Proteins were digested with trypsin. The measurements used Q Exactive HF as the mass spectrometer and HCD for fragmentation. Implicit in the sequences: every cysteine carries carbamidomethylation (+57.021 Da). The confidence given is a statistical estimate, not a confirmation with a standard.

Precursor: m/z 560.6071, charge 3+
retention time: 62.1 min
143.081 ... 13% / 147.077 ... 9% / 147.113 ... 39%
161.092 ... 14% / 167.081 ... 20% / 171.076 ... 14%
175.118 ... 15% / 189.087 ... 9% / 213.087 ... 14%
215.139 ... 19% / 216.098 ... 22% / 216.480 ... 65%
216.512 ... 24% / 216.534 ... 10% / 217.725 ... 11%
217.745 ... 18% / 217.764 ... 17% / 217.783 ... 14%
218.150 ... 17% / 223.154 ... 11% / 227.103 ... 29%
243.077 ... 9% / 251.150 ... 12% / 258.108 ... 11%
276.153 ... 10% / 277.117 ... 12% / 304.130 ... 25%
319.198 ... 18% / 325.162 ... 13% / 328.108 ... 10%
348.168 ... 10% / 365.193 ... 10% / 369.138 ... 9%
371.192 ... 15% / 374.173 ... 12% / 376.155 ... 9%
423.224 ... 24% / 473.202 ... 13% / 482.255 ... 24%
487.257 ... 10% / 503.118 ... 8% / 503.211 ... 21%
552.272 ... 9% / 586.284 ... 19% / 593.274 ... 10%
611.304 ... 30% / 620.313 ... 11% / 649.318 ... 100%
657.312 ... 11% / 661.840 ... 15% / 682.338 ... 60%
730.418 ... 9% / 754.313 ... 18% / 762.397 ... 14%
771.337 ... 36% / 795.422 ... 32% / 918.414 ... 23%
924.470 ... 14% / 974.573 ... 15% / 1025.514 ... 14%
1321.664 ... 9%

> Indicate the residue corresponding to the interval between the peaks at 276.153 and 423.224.
The spacing of 147.071 matches phenylalanine (F), whose residue mass is 147.068.

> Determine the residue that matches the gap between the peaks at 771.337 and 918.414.
Observed difference: 147.077. Matching residue: phenylalanine (F). Residue mass: 147.068.

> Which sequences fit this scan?
QVHYNEFIPEFEK (0.99)

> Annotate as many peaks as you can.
{"y5": 649.318, "y1": 147.113, "b6": 771.337, "y3": 423.224, "b7": 918.414, "PEFE internal": 503.211, "b6-17": 754.313, "y6": 762.397, "y5^2+": 325.162, "PEF internal": 374.173, "EFIP internal": 487.257, "b3": 365.193, "b3-17": 348.168, "y2": 276.153, "y4": 552.272}

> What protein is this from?
Tubulin tyrosine ligase like 12 (TTLL12, Q08E58), residues 536 to 548.

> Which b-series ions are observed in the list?
b3, b6 and b7.

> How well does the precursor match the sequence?
The calculated m/z is 560.6070, so the error is +0.2 ppm.